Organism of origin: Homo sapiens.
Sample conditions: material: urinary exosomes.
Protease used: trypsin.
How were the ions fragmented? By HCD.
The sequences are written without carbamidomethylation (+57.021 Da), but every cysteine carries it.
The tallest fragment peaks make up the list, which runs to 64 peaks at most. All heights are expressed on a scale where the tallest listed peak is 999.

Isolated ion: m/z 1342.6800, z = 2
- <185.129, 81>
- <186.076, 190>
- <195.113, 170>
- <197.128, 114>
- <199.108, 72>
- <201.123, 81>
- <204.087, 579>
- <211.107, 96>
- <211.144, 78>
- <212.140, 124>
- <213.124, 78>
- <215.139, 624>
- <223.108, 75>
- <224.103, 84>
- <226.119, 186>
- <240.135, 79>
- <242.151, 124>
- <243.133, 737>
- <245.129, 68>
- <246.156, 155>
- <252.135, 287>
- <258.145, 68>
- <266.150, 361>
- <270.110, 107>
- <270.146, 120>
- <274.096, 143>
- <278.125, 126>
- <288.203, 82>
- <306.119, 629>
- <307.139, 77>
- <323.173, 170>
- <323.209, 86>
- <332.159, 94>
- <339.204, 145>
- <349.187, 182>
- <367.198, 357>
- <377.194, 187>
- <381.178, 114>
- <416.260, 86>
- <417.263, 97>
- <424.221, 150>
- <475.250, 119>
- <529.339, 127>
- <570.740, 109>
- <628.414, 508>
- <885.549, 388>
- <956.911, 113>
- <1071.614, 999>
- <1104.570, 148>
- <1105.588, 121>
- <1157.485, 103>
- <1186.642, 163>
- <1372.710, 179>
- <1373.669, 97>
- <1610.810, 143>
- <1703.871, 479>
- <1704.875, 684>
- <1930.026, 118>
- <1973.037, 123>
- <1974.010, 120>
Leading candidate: LEVTDGPPATPAYWDGEKEVLAVAR [very likely, 90%]
Mods: none | Elemental formula: C121H186N30O39 | Precursor error: -1.5 ppm | Bonds covered: 10 of 24 | Protein: Matrix remodeling-associated protein 8 (MXRA8, Q9BRK3) | Location: 154-178 | Taxon: Homo sapiens | Measured neutral mass: 2683.345 Da | Stretches of unproven order: L1-E2, V3-T10, P11-Y13, G16-E17, K18-E19, A22-V23, A24-R25
Peak annotations: [(215.139, "a2"), (242.151, "internal-AVA"), (243.133, "b2"), (246.156, "y2"), (252.135, "internal-GPP"), (266.150, "internal-PPA"), (270.110, "internal-DGP"), (270.146, "internal-PAT"), (323.173, "internal-GPPA"), (332.159, "internal-PAY"), (367.198, "internal-PPAT"), (416.260, "y4"), (529.339, "y5"), (628.414, "y6"), (885.549, "y8"), (1071.614, "y10"), (1186.642, "y11"), (1372.710, "y12"), (1703.871, "y15"), (1704.875, "y15 M+1")]